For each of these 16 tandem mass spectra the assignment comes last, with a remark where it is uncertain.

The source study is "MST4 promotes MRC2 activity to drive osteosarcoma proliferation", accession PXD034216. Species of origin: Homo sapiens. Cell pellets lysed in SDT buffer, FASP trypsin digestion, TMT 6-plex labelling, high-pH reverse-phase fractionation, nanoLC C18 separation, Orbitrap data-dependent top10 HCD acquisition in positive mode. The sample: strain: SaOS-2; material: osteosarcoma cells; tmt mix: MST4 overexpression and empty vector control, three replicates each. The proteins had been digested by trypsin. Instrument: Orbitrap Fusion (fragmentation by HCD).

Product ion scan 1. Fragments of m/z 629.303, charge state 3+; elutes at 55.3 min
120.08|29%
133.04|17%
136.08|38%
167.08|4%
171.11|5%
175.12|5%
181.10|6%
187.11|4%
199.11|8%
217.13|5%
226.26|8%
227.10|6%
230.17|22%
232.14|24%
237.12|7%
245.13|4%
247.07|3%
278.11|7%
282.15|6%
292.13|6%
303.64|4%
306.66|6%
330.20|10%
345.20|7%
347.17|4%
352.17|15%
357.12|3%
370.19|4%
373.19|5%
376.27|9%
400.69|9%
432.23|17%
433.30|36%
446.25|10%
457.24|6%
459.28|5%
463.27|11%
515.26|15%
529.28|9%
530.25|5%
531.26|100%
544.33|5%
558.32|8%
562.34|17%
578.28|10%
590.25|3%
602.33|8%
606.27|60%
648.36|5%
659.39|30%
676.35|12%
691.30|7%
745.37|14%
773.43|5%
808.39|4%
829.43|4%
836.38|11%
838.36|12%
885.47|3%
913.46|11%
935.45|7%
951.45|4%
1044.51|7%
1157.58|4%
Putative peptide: [TMT6plex]-SDPFC[Carbamidomethyl]VLFTENN[Deamidated]GR (confident)
PTMs: a TMT 6/10/11-plex tag on the N-terminus, carbamidomethylation on C5 and deamidation on N12 | Chemical formula: C79[13C]4H125N20[15N]O27S
Matched peaks: imm F = 120.08 | y(2) = 232.14 | intact tag = 230.17 | b(2) = 432.23 | imm C(cam) = 133.04 | b(4) = 676.35 | y(7) = 838.36 | b(5) = 836.38 | b(3) = 529.28 | b(6) = 935.45 | y(6) = 691.30 | y(1) = 175.12 | a(4) = 648.36 | y(8) = 951.45 | y(3) = 347.17 | a(5) = 808.39 | y(5) = 590.25

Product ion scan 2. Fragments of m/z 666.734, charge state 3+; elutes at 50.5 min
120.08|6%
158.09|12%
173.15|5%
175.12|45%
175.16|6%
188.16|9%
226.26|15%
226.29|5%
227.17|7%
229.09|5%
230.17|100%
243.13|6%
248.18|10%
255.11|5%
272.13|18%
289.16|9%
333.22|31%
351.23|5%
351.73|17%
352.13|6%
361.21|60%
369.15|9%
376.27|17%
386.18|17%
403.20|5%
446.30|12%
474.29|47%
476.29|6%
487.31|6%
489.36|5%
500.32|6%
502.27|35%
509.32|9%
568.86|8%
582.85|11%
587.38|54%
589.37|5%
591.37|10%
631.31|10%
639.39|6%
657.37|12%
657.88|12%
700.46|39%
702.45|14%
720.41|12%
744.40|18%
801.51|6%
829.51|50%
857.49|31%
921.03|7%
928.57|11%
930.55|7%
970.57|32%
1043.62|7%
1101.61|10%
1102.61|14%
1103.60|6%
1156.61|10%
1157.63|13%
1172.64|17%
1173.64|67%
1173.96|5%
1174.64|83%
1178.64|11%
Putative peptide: [TMT6plex]-K[TMT6plex]DLTTFLESQK[TMT6plex] selected as M+1 (leaning)
Matched peaks: intact tag = 230.17 | b(2)++ = 351.73 | y(1) = 376.27 | b(2) = 702.45 | y(4) = 720.41 | b(6)++ = 582.85 | y(3) = 591.37 | b(5)++ = 509.32 | y(2)-NH3 = 487.31 | b(7)++ = 639.39 | imm F = 120.08 | b(5)-H2O++ = 500.32

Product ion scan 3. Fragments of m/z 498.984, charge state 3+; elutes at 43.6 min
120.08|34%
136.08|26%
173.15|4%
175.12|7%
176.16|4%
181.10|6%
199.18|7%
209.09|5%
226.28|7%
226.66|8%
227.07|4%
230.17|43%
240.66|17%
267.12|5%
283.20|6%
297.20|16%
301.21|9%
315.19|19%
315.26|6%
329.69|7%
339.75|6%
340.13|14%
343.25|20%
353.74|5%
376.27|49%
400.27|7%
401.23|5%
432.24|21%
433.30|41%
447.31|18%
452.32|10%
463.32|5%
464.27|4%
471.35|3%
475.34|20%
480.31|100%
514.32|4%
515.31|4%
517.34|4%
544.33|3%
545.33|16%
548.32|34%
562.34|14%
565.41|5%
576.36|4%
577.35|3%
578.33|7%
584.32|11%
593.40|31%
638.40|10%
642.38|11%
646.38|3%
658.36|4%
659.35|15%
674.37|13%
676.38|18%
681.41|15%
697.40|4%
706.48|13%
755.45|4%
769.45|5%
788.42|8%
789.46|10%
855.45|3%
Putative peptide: [TMT6plex]-LHILLQN[Deamidated]GK[TMT6plex] (confident)
PTMs: a TMT 6/10/11-plex tag on the N-terminus, deamidation on N7 and a TMT 6/10/11-plex tag on K9 | Chemical formula: C63[13C]8H121N15[15N]2O17
Matched peaks: b(2) = 480.31 | y(1) = 376.27 | intact tag = 230.17 | y(2) = 433.30 | y(3) = 548.32 | b(3) = 593.40 | b(1) = 343.25 | y(4) = 676.38 | b(2)++ = 240.66 | b(3)++ = 297.20 | y(4)-NH3 = 659.35 | b(4) = 706.48 | y(5) = 789.46 | a(2) = 452.32 | a(1) = 315.26 | b(4)++ = 353.74 | a(3) = 565.41

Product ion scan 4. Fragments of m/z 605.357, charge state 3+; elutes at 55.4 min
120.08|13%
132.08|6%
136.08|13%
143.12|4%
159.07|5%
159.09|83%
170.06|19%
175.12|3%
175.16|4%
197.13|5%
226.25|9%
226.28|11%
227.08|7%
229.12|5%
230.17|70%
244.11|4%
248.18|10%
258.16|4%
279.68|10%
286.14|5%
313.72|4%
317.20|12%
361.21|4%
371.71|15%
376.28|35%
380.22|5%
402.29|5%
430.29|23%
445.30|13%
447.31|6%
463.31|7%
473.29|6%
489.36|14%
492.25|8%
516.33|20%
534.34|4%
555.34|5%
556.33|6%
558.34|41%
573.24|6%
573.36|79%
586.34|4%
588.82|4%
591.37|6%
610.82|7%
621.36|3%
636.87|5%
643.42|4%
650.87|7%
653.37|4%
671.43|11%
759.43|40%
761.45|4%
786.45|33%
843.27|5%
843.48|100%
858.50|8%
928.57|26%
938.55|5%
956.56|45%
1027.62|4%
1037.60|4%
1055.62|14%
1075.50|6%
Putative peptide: not identified

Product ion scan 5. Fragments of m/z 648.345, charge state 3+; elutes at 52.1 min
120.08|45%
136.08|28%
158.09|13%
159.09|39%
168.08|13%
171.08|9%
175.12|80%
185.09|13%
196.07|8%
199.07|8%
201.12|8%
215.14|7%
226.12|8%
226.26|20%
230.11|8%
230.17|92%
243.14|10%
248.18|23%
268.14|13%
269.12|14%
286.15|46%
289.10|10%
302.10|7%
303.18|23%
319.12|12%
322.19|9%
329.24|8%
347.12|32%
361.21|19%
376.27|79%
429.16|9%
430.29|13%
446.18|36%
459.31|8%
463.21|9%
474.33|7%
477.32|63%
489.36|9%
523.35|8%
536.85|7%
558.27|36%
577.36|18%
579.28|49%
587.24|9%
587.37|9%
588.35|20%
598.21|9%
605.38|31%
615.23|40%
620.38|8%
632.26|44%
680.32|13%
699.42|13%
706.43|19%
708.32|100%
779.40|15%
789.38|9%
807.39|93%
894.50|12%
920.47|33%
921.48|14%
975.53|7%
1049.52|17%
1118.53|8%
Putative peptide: [TMT6plex]-MW[Dioxidation]EVLESTTQTK[TMT6plex] (fairly confident)
PTMs: a TMT 6/10/11-plex tag on the N-terminus, dioxidation on W2 and a TMT 6/10/11-plex tag on K12 | Chemical formula: C79[13C]8H141N17[15N]2O28S
Matched peaks: b(3) = 708.32 | b(4) = 807.39 | intact tag = 230.17 | y(1) = 376.27 | y(2) = 477.32 | b(2) = 579.28 | imm W = 159.09 | b(5) = 920.47 | y(3) = 605.38 | y(3)-NH3 = 588.35 | y(4) = 706.43 | b(1) = 361.21 | b(6) = 1049.52 | a(4) = 779.40 | y(6) = 894.50 | int. LE = 243.14 | b(4)-H2O = 789.38 | y(3)-H2O = 587.37 | int. TQ = 230.11 | y(2)-H2O = 459.31 | b(7)-H2O = 1118.53 | int. LE-CO = 215.14

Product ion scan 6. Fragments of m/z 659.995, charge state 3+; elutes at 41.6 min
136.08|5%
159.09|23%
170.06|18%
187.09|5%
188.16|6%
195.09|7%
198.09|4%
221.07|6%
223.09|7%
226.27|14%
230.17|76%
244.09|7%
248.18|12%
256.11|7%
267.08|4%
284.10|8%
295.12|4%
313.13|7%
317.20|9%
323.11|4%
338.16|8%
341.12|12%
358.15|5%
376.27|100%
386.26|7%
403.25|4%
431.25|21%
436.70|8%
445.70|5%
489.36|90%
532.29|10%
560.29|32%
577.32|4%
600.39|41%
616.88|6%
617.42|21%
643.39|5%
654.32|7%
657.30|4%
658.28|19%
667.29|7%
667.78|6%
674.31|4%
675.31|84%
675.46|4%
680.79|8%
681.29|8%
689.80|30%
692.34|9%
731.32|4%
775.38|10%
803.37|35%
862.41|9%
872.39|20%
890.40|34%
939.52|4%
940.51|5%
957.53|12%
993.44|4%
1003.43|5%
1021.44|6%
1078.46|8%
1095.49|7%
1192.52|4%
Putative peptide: [TMT6plex]-SNEDQSMGN[Ammonia-loss]WQIK[TMT6plex] (tentative); alternatively [TMT6plex]-SNEDQSMGNWQ[Ammonia-loss]IK[TMT6plex] (doubtful)
The site of the modification is ambiguous.
Matched peaks for the leading candidate: y(1) = 376.27 | y(2) = 489.36 | b(4) = 675.31 | intact tag = 230.17 | y(3)-NH3 = 600.39 | b(5) = 803.37 | b(6) = 890.40 | b(3) = 560.29 | imm W = 159.09 | y(3) = 617.42 | b(2) = 431.25 | b(6)-H2O = 872.39 | b(4)-NH3 = 658.28 | y(6) = 957.53 | int. GN[Ammonia-loss]W = 341.12 | a(3) = 532.29 | a(5) = 775.38 | b(1) = 317.20 | a(6) = 862.41 | b(8) = 1078.46 | int. N[Ammonia-loss]W = 284.10 | int. NE = 244.09 | int. N[Ammonia-loss]W-CO = 256.11 | precursor-NH3+++ = 654.32 | b(7) = 1021.44 | b(7)-H2O = 1003.43 | y(6)-NH3 = 940.51 | b(4)-H2O = 657.30 | a(2) = 403.25

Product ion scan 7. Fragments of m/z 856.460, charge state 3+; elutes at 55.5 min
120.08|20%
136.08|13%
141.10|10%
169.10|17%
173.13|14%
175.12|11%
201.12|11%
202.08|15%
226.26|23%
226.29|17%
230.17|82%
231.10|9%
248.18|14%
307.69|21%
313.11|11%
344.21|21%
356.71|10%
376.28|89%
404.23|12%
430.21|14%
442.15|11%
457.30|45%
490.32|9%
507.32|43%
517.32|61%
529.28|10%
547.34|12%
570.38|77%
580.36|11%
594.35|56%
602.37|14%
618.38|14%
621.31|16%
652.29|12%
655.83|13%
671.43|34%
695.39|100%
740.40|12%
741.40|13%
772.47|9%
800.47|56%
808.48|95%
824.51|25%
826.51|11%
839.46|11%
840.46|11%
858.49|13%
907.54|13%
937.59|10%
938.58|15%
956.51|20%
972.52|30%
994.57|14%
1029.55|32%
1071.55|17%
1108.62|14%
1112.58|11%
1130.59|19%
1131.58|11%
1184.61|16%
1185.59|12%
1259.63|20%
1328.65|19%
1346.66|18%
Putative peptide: [TMT6plex]-NIITEGN[Deamidated]GTESLNSVITSMK[TMT6plex] (fairly confident)
PTMs: a TMT 6/10/11-plex tag on the N-terminus, deamidation on N7 and a TMT 6/10/11-plex tag on K20 | Chemical formula: C103[13C]8H189N25[15N]2O39S
Matched peaks: y(4) = 695.39 | y(5) = 808.48 | y(1) = 376.28 | intact tag = 230.17 | b(3) = 570.38 | y(3) = 594.35 | b(5) = 800.47 | b(2) = 457.30 | y(2) = 507.32 | b(4) = 671.43 | b(8) = 1029.55 | b(7) = 972.52 | b(1) = 344.21 | b(10) = 1259.63 | b(11)-H2O = 1328.65 | b(9) = 1130.59 | b(11) = 1346.66 | int. NS = 202.08 | y(7) = 994.57 | y(8) = 1108.62 | int. SL-CO = 173.13 | y(6) = 907.54 | int. SL = 201.12 | b(6)-NH3 = 840.46 | y(19)++ = 1112.58 | int. TE = 231.10 | a(5) = 772.47

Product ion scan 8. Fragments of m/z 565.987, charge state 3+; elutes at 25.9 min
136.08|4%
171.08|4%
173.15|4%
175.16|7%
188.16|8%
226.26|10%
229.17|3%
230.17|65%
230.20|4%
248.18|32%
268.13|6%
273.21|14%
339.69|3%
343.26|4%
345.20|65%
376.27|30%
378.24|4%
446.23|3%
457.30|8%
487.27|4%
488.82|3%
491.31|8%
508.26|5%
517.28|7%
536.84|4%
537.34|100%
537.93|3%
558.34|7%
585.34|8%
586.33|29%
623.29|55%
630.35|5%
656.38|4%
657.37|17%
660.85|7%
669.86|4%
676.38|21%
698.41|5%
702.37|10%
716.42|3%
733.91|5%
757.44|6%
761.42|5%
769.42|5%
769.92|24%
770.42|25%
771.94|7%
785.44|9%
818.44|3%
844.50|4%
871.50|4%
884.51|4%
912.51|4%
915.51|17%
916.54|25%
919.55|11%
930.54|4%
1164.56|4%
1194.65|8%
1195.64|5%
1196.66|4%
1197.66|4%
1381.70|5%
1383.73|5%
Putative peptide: [TMT6plex]-N[Deamidated]YDPQK[TMT6plex]DK[TMT6plex] (confident)
PTMs: a TMT 6/10/11-plex tag on the N-terminus, deamidation on N1, a TMT 6/10/11-plex tag on K6 and a TMT 6/10/11-plex tag on K8 | Chemical formula: C67[13C]12H125N14[15N]3O23
Matched peaks: y(5)++ = 537.34 | intact tag = 230.17 | b(1) = 345.20 | b(3) = 623.29 | y(1) = 376.27 | y(6)-NH3++ = 586.33 | y(7)++ = 676.38 | y(2) = 491.31 | b(7)++ = 660.85 | b(2) = 508.26 | imm Y = 136.08 | y(4)++ = 488.82

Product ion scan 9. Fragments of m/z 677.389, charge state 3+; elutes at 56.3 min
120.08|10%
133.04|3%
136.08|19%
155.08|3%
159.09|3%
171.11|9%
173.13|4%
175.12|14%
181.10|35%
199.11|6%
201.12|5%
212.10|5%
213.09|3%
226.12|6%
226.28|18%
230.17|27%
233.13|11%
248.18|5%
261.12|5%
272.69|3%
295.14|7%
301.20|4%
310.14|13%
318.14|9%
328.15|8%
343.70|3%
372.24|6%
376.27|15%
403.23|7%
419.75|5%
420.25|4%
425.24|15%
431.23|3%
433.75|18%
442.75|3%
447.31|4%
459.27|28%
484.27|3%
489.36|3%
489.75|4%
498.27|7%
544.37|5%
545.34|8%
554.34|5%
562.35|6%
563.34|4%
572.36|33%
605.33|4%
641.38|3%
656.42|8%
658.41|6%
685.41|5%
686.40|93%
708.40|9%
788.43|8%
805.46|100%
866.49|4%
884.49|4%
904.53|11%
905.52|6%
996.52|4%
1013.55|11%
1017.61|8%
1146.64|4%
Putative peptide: [TMT6plex]-AASINPTELVPYGLSLR (confident)
PTMs: a TMT 6/10/11-plex tag on the N-terminus | Chemical formula: C89[13C]4H153N22[15N]O27
Matched peaks: y(7) = 805.46 | b(5) = 686.40 | int. PT-H2O = 181.10 | b(4) = 572.36 | b(3) = 459.27 | intact tag = 230.17 | imm Y = 136.08 | y(1) = 175.12 | int. PTE-H2O = 310.14 | b(8) = 1013.55 | y(8) = 904.53 | int. PY-CO = 233.13 | int. PYG = 318.14 | int. GL = 171.11 | y(6) = 708.40 | y(5) = 545.34 | y(7)-NH3 = 788.43 | int. PTE = 328.15 | y(9) = 1017.61 | y(7)++ = 403.23 | a(5) = 658.41 | int. PT = 199.11 | b(2) = 372.24 | int. NP = 212.10 | int. PY = 261.12 | b(4)-H2O = 554.34 | int. SI = 201.12 | b(1) = 301.20 | b(7)-H2O = 866.49 | y(10) = 1146.64 | int. SI-CO = 173.13 | b(7) = 884.49 | b(8)-NH3 = 996.52 | int. PYGL = 431.23

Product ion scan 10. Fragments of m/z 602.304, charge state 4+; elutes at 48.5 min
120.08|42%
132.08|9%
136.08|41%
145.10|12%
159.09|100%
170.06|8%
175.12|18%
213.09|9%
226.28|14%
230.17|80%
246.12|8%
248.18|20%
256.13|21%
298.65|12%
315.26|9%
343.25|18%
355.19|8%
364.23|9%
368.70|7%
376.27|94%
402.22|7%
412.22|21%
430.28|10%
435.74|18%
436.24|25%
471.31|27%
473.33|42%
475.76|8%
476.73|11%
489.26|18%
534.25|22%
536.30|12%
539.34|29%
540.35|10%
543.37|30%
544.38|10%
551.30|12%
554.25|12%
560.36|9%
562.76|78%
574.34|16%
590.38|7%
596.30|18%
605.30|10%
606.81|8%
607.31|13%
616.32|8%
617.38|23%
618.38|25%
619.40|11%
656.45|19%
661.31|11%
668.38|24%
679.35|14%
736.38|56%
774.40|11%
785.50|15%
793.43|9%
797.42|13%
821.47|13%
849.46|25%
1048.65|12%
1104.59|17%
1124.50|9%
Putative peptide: [TMT6plex]-GH[Carbamidomethyl]DLNEDGLVSWEEYK[TMT6plex] (leaning)
Matched peaks: imm W = 159.09 | y(1) = 376.27 | intact tag = 230.17 | b(8)++ = 562.76 | imm Y = 136.08 | y(2) = 539.34 | y(3) = 668.38 | b(7)++ = 534.25 | b(5)++ = 412.22 | b(3) = 596.30 | y(4) = 797.42 | b(8)-NH3++ = 554.25 | b(3)++ = 298.65 | b(6)++ = 476.73 | b(8) = 1124.50 | b(4)++ = 355.19

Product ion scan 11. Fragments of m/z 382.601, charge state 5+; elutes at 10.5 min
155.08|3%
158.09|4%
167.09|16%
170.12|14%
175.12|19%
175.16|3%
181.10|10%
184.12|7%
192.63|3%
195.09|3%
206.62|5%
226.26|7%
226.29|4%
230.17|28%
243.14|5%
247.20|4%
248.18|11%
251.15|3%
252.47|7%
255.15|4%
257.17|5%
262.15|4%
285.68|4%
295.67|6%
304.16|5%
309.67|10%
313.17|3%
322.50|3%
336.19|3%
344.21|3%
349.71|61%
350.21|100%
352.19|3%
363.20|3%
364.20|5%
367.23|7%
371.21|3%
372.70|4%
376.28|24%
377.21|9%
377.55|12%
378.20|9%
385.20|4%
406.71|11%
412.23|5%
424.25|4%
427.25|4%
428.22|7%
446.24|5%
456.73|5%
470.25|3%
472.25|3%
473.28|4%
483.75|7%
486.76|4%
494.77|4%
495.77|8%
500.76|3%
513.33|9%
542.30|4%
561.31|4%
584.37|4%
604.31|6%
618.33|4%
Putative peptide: [TMT6plex]-HGH[Carbamidomethyl]HGPGAQC[Carbamidomethyl]AHK[TMT6plex] (tentative); alternatively [TMT6plex]-HGHH[Carbamidomethyl]GPGAQC[Carbamidomethyl]AHK[TMT6plex] (doubtful)
The site of the modification is ambiguous.
Matched peaks for the leading candidate: intact tag = 230.17 | y(1) = 376.28 | b(5)++ = 406.71 | b(3)++ = 309.67 | b(4)++ = 378.20 | y(2) = 513.33 | y(5)-NH3++ = 428.22 | b(7)++ = 483.75 | b(1)++ = 184.12 | b(1) = 367.23 | b(4)+++ = 252.47 | y(2)++ = 257.17 | y(3) = 584.37 | y(4)++ = 372.70 | b(3) = 618.33 | b(2) = 424.25 | y(6)++ = 472.25 | y(7)++ = 500.76

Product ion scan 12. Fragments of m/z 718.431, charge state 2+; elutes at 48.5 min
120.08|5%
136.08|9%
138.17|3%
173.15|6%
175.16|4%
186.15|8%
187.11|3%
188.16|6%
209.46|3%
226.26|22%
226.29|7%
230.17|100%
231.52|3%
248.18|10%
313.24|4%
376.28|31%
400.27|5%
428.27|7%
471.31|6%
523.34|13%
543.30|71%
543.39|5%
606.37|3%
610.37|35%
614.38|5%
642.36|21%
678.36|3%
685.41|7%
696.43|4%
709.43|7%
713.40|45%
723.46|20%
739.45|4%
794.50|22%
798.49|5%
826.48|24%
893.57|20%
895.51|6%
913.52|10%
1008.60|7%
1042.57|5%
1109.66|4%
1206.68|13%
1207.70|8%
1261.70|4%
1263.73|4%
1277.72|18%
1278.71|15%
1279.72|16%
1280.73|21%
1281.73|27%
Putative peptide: [TMT6plex]-PTDVAISFK[TMT6plex] (confident)
PTMs: a TMT 6/10/11-plex tag on the N-terminus and a TMT 6/10/11-plex tag on K9 | Chemical formula: C61[13C]8H112N12[15N]2O18
Matched peaks: intact tag = 230.17 | b(3) = 543.30 | b(5) = 713.40 | y(3) = 610.37 | y(1) = 376.28 | b(6) = 826.48 | y(5) = 794.50 | b(4) = 642.36 | y(4) = 723.46 | y(6) = 893.57 | y(2) = 523.34 | b(7) = 913.52 | a(5) = 685.41 | y(7) = 1008.60 | b(2) = 428.27 | precursor-H2O++ = 709.43 | b(7)-H2O = 895.51 | b(8)-H2O = 1042.57 | imm F = 120.08 | a(2) = 400.27 | a(6) = 798.49

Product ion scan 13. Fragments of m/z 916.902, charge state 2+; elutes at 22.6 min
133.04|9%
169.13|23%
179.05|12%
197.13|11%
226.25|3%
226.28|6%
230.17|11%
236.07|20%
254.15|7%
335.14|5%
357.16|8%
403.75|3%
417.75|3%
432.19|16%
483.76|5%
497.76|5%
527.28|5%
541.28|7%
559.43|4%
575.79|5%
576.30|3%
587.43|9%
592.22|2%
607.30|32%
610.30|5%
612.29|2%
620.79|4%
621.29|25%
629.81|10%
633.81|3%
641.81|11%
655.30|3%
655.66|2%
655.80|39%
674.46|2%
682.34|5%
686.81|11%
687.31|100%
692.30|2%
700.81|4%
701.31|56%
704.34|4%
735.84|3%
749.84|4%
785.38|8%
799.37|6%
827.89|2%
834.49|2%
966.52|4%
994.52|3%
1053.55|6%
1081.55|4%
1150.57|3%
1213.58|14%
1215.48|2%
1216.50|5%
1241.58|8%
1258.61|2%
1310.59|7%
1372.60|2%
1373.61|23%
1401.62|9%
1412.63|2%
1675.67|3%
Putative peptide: [TMT6plex]-K[TMT6plex]SC[Carbamidomethyl]C[Carbamidomethyl]SC[Carbamidomethyl]C[Carbamidomethyl]PVGC[Carbamidomethyl] (confident)
PTMs: a TMT 6/10/11-plex tag on the N-terminus, a TMT 6/10/11-plex tag on K1, carbamidomethylation on C3, carbamidomethylation on C4, carbamidomethylation on C6, carbamidomethylation on C7 and carbamidomethylation on C11 | Chemical formula: C65[13C]8H123N19[15N]2O23S5
Matched peaks: b(7)++ = 701.31 | b(6)++ = 621.29 | a(7) = 1373.61 | y(2) = 236.07 | y(4) = 432.19 | a(6) = 1213.58 | y(1) = 179.05 | intact tag = 230.17 | imm C(cam) = 133.04 | b(1) = 587.43 | b(7) = 1401.62 | b(6) = 1241.58 | int. C[Carbamidomethyl]PV = 357.16 | int. PVG = 254.15 | b(5)++ = 541.28 | b(9)++ = 799.37 | a(5) = 1053.55 | y(3) = 335.14 | b(5) = 1081.55 | a(4) = 966.52 | a(1) = 559.43 | b(8)++ = 749.84 | b(4) = 994.52 | b(2) = 674.46 | b(6)-H2O++ = 612.29 | b(10)++ = 827.89 | b(7)-H2O++ = 692.30 | y(5) = 592.22 | b(3) = 834.49

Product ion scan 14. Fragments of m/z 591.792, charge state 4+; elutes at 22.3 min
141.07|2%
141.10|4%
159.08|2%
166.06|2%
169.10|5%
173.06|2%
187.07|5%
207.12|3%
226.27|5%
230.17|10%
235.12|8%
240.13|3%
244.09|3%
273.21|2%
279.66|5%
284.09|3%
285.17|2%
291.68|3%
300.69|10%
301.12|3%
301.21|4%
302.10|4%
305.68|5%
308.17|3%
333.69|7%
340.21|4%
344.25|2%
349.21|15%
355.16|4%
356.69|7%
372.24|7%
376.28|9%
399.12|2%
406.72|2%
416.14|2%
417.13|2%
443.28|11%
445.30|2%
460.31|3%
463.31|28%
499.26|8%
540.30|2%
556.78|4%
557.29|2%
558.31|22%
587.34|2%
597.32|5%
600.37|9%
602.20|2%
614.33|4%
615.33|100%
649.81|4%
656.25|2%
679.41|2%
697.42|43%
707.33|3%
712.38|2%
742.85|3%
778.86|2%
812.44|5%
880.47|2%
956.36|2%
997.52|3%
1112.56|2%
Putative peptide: [TMT6plex]-AAADGPPAADGEDGQDPHSK[TMT6plex] (confident)
PTMs: a TMT 6/10/11-plex tag on the N-terminus and a TMT 6/10/11-plex tag on K20 | Chemical formula: C93[13C]8H156N26[15N]2O37
Matched peaks: b(5) = 615.33 | y(4) = 697.42 | y(2) = 463.31 | b(4) = 558.31 | y(4)++ = 349.21 | b(3) = 443.28 | y(3)++ = 300.69 | intact tag = 230.17 | y(3) = 600.37 | y(1) = 376.28 | int. PH = 235.12 | y(7)++ = 499.26 | b(2) = 372.24 | int. PA = 169.10 | b(5)-H2O = 597.32 | y(5) = 812.44 | int. AD = 187.07 | y(4)-H2O++ = 340.21 | b(1) = 301.21 | y(10)++ = 649.81 | y(8)++ = 556.78 | int. PA-CO = 141.10 | int. DGE = 302.10 | y(3)-H2O++ = 291.68 | int. PAA = 240.13 | int. DGE-H2O = 284.09 | int. QD = 244.09 | y(11)++ = 707.33 | int. DGQ = 301.12 | int. PH-CO = 207.12 | y(7) = 997.52 | y(12)++ = 742.85 | int. DG = 173.06 | y(8) = 1112.56 | y(2)-H2O = 445.30 | a(1) = 273.21 | y(4)-H2O = 679.41 | a(2) = 344.25 | int. DGQD = 416.14 | y(5)++ = 406.72 | int. DGED = 417.13 | int. AD-CO = 159.08 | b(6) = 712.38 | a(5) = 587.34 | b(8) = 880.47 | b(4)-H2O = 540.30

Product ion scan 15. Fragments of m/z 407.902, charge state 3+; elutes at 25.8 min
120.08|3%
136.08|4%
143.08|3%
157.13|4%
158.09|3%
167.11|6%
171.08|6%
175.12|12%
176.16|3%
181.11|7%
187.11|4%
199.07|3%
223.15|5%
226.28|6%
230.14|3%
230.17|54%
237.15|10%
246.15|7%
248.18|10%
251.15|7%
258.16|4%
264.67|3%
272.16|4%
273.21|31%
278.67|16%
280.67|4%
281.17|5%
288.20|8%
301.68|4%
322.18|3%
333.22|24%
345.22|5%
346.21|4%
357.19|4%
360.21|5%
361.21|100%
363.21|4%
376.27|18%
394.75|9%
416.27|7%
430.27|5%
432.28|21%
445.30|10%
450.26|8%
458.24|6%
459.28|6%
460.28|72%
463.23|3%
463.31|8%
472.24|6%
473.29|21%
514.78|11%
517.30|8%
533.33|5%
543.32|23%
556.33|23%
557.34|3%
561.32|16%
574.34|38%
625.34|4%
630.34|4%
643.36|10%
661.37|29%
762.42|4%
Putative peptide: [TMT6plex]-MVTSE[Dehydrated]SK[TMT6plex] (tentative); alternatively [TMT6plex]-MVTSES[Dehydrated]K[TMT6plex] (doubtful)
The site of the modification is ambiguous.
Matched peaks for the leading candidate: b(1) = 361.21 | b(2) = 460.28 | intact tag = 230.17 | y(3) = 574.34 | y(4) = 661.37 | a(1) = 333.22 | y(3)-H2O = 556.33 | b(3)-H2O = 543.32 | a(2) = 432.28 | y(1) = 376.27 | y(3)-H2O++ = 278.67 | b(3) = 561.32 | y(2)-H2O = 445.30 | y(4)-H2O = 643.36 | y(2) = 463.31 | int. SE[Dehydrated]-CO = 171.08 | a(3) = 533.33 | y(2)-H2O++ = 223.15 | b(4)-H2O = 630.34 | y(5) = 762.42 | int. SE[Dehydrated] = 199.07 | y(4)-H2O++ = 322.18

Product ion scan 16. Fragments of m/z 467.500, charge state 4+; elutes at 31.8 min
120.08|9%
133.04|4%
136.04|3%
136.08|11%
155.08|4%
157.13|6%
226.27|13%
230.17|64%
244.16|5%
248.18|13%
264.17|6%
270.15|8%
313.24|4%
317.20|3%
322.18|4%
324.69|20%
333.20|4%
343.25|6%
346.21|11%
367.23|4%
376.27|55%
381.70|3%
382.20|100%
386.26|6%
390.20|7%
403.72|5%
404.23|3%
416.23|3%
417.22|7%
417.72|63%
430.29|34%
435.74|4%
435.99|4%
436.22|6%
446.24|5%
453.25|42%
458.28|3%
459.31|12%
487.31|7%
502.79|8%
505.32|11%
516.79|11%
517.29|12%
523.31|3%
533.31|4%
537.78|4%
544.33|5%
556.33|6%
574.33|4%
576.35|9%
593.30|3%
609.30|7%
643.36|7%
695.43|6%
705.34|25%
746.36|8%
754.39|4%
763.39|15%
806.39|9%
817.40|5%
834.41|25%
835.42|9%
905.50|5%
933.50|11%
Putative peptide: [TMT6plex]-RFDDAVVQS[Dehydrated]DM[Oxidation]K[TMT6plex] (tentative); alternatively [TMT6plex]-RFDDAVVQSD[Dehydrated]M[Oxidation]K[TMT6plex] (doubtful)
The site of the modification is ambiguous.
Matched peaks for the leading candidate: b(4)++ = 382.20 | intact tag = 230.17 | b(5)++ = 417.72 | y(1) = 376.27 | b(3)++ = 324.69 | b(4) = 763.39 | y(2)-CH4SO = 459.31 | y(7)++ = 517.29 | b(7)++ = 516.79 | b(6) = 933.50 | y(5) = 835.42 | imm F = 120.08 | b(11)++ = 746.36 | y(4)-CH4SO = 643.36 | b(5)-NH3 = 817.40 | y(2) = 523.31